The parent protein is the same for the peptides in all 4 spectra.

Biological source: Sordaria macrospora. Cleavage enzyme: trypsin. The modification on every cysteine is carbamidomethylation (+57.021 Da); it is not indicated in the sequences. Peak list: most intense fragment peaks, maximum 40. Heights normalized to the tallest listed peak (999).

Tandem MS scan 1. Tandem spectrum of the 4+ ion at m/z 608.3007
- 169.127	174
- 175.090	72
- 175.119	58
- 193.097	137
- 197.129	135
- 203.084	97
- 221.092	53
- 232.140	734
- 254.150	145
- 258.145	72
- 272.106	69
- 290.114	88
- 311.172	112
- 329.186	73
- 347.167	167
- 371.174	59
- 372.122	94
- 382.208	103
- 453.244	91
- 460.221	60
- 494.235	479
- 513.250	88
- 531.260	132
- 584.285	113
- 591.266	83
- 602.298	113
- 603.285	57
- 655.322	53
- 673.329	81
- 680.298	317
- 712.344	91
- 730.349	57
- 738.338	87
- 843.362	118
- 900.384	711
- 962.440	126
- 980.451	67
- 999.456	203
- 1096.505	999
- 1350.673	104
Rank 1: MASVAAAAGYSVAALPVGYADFN[Deamidated]GR - almost certain, 99%
Ions assigned: 175.090 a2, 175.119 y1, 193.097 internal GY-28, 197.129 internal PV, 203.084 b2, 221.092 internal GY, 232.140 y2, 254.150 internal PVG, 258.145 internal ASV, 272.106 b3-18, 290.114 b3, 347.167 y3, 371.174 b4-18, 460.221 b5, 494.235 y4, 513.250 b6-18, 531.260 b6, 584.285 b7-18, 602.298 b7, 655.322 b8-18, 673.329 b8, 680.298 y6, 712.344 b9-18, 730.349 b9, 843.362 y7, 900.384 y8, 962.440 b11-18, 980.451 b11, 999.456 y9, 1096.505 y10

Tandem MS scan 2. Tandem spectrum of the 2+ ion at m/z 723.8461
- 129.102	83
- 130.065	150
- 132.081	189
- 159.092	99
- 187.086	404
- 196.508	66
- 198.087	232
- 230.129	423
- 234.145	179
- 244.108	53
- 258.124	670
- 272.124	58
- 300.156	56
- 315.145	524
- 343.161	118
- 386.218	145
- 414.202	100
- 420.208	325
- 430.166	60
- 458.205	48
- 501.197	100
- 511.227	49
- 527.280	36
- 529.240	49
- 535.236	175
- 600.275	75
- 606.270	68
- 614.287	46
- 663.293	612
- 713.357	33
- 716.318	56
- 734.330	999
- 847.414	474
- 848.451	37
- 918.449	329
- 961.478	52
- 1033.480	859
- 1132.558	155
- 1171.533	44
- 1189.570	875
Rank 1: AWGVN[Deamidated]AIAGADGESK - almost certain, 99%
Ions assigned: 129.102 y1-18, 159.092 W immonium, 230.129 a2, 234.145 y2, 244.108 internal WG, 258.124 b2, 272.124 internal GVN[Deamidated], 300.156 internal N[Deamidated]AI, 315.145 b3, 343.161 internal GVN[Deamidated]A, 420.208 y4, 458.205 internal WGVN[Deamidated], 511.227 b5-18, 529.240 b5, 535.236 y5, 600.275 b6, 606.270 y6, 663.293 y7, 713.357 b7, 716.318 y8-18, 734.330 y8, 847.414 y9, 918.449 y10, 1033.480 y11, 1189.570 y13

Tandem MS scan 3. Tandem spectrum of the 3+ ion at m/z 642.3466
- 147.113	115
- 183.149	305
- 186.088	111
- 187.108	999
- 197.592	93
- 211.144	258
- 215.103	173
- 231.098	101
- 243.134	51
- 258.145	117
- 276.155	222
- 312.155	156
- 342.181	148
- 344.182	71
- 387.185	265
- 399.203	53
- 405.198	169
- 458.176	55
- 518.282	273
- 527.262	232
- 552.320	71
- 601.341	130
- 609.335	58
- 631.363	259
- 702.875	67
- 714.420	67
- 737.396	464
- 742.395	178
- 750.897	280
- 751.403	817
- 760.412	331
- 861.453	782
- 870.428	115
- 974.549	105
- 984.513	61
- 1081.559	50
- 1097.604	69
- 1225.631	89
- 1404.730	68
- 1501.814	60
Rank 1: DVPLPPFGQLTEIIEQ[Deamidated]K - almost certain, 99%
Ions assigned: 147.113 y1, 183.149 internal PL-28, 186.088 internal GQ, 187.108 a2, 211.144 internal PL, 215.103 b2, 231.098 internal TE, 243.134 internal EI, 258.145 y2-18, 276.155 y2, 312.155 b3, 342.181 internal PPF, 344.182 internal LTE, 387.185 y3-18, 399.203 internal PPFG, 405.198 y3, 518.282 y4, 527.262 internal PPFGQ, 552.320 internal PLPPF, 609.335 internal PLPPFG, 631.363 y5, 742.395 y6-18, 750.897 y13^2, 760.412 y6, 861.453 y7, 974.549 y8

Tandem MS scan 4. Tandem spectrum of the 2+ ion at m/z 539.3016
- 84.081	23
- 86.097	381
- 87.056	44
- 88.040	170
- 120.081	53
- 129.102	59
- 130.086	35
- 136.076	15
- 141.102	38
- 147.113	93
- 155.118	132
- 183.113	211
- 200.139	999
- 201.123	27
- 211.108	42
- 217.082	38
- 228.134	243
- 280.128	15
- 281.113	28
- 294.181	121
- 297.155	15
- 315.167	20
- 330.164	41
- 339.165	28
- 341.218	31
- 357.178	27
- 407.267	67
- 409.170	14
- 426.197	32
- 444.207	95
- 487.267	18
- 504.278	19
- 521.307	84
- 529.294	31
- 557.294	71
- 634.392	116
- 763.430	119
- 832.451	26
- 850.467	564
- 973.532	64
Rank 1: NLSELNLFK - almost certain, 99%
Ions assigned: 84.081 K-17 immonium, 86.097 L/I immonium, 87.056 a1, 120.081 F immonium, 129.102 y1-18, 130.086 y1-17, 147.113 y1, 183.113 internal LS-18, 200.139 a2, 201.123 internal LS, 211.108 b2-17, 217.082 internal SE, 228.134 b2, 294.181 y2, 297.155 b3-18, 315.167 b3, 330.164 internal LSE, 339.165 internal ELN-18, 341.218 internal LNL, 357.178 internal ELN, 407.267 y3, 426.197 b4-18, 444.207 b4, 504.278 y4-17, 521.307 y4, 529.294 a5, 557.294 b5, 634.392 y5, 763.430 y6, 832.451 y7-18, 850.467 y7

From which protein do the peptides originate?
Amidase domain-containing protein (SMACR_07005, A0A8S8ZT19).

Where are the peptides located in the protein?
NLSELNLFK (211-219), DVPLPPFGQLTEIIEQK (398-414), MASVAAAAGYSVAALPVGYADFNGR (518-542), AWGVNAIAGADGESK (543-557).

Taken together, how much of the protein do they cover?
Out of 582 residues, 66; that is 11%.